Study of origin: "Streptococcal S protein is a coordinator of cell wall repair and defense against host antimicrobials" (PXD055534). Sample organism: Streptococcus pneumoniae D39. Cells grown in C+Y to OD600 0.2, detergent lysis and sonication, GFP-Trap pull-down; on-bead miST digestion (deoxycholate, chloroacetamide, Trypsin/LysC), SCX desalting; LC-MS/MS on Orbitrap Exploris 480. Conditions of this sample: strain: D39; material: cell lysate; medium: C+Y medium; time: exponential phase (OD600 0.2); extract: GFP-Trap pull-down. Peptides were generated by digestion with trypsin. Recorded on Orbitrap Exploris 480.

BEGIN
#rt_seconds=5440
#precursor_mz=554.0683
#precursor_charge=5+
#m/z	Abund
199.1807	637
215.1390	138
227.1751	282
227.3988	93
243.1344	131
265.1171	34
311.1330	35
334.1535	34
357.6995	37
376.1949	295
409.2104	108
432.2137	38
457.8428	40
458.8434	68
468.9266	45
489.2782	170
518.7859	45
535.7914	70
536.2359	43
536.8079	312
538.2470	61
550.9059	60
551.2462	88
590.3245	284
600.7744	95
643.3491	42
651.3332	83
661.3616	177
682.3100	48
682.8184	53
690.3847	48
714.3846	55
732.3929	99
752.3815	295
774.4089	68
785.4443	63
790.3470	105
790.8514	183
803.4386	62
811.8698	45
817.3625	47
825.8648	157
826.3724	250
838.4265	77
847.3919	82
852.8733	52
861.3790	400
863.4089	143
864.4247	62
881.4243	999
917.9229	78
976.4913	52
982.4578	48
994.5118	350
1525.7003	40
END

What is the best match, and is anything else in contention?
KYEDYHHVQYTDAAIEAAATLSNR
Probability: 0.99
Other contenders: none

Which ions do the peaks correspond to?
357.70  y_7-H2O 2+
376.19  y_3
489.28  y_4
536.24  b_4
550.91  b_13 3+
590.32  y_5
600.77  b_9 2+
643.35  y_6-H2O
661.36  y_6
682.31  b_10 2+
714.38  y_7-H2O
732.39  y_7
790.35  b_12 2+
790.85  b_12 2+ iso1
803.44  y_8
825.86  b_13 2+
826.37  b_13 2+ iso1
852.87  b_14-NH3 2+
861.38  b_14 2+
917.92  b_15 2+
982.46  b_16 2+

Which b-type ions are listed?
b4, b9, b10, b12, b13, b14, b15 and b16.

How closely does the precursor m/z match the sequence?
Calculated m/z 554.0682 implies an error of +0.2 ppm.